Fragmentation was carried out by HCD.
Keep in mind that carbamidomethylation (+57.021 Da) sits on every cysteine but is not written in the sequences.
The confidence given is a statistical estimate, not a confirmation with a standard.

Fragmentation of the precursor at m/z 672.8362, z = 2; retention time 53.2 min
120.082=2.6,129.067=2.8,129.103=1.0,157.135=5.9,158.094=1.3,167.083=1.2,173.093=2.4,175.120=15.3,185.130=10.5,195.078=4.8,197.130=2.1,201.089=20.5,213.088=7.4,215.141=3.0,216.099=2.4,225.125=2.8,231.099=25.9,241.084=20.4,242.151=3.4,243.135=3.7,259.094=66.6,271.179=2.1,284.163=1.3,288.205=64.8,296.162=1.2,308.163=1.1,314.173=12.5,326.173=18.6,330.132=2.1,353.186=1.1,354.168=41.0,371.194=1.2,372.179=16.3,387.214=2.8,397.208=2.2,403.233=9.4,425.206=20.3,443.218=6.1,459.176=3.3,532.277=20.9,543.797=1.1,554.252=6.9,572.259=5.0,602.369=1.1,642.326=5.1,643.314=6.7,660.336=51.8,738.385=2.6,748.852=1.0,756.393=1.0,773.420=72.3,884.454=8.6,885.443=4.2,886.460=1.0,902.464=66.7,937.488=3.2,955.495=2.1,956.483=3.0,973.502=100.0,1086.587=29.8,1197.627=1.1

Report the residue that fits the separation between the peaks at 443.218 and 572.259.
The gap amounts to 129.041; the matching residue is glutamate (E) at residue mass 129.043.

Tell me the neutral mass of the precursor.
The m/z less the proton mass (1.00728), all multiplied by 2, is 1343.658 Da.

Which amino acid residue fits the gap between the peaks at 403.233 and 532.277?
Taking the difference yields 129.044, in agreement with glutamate (E), residue mass 129.043.

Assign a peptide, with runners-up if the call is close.
EEIAELQEDIR (0.99)

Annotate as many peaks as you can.
175.120 y1; 288.205 y2; 403.233 y3; 532.277 y4; 660.336 y5; 773.420 y6; 387.214 y6++; 902.464 y7; 973.502 y8; 1086.587 y9; 543.797 y9++; 259.094 b2; 372.179 b3; 443.218 b4; 572.259 b5; 158.094 y1-NH3; 271.179 y2-NH3; 642.326 y5-H2O; 643.314 y5-NH3; 756.393 y6-NH3; 884.454 y7-H2O; 885.443 y7-NH3; 955.495 y8-H2O; 956.483 y8-NH3; 1197.627 y10-H2O; 241.084 b2-H2O; 354.168 b3-H2O; 425.206 b4-H2O; 554.252 b5-H2O; 231.099 a2; 157.135 internal IA-CO; 173.093 internal AE-CO; 185.130 internal IA; 201.089 internal AE; 215.141 internal EI-CO; 225.125 internal EI-H2O; 242.151 internal LQ; 243.135 internal EI; 296.162 internal EIA-H2O; 314.173 internal EIA; 353.186 internal ELQ-H2O; 371.194 internal ELQ

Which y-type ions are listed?
y1, y2, y3, y4, y5, y6, y7, y8 and y9.

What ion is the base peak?
The peak at m/z 973.502 belongs to y8, i.e. the last 8 residues (AELQEDIR), charge 1+.